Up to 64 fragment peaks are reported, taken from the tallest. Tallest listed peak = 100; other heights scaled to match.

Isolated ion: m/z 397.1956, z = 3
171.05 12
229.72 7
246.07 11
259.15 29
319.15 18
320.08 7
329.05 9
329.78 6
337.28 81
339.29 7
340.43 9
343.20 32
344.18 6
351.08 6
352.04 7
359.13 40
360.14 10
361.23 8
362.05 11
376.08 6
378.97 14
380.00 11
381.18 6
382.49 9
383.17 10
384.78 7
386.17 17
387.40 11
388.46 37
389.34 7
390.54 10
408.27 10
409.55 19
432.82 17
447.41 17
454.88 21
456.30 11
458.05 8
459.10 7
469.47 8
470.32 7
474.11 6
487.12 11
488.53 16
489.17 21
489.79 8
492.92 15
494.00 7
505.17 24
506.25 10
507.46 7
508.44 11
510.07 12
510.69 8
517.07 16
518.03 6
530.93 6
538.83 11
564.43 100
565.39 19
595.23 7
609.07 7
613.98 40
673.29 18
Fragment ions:
| m/z | ion |
|---|---|
| 530.93 | y7^2+ |
| 508.44 | b7^2+ |
| 337.28 | y4^2+ or b5^2+ |
| 517.07 | b4 or y3 |
| 673.29 | y4 or b5 |
Sequence: EEEERWRR
Certainty: 70%
Measured neutral mass: 1188.565 Da

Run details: Experimental condition: material: liver. Cleaved with trypsin. Fragmentation method: CID. Fragment masses are of low resolution, good to about 0.5 m/z.